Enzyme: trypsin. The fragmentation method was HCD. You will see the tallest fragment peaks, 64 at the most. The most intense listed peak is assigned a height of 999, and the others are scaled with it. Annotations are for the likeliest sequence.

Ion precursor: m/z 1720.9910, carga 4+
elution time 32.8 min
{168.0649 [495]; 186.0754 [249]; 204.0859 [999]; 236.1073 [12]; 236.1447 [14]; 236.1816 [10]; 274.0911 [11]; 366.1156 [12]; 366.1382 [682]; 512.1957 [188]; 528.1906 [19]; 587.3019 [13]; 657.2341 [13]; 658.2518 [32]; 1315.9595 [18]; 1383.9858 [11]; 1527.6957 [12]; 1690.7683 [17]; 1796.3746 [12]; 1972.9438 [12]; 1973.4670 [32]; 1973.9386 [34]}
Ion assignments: no assignments
Candidates, best first: unknown
Measured neutral mass: 6879.935 Da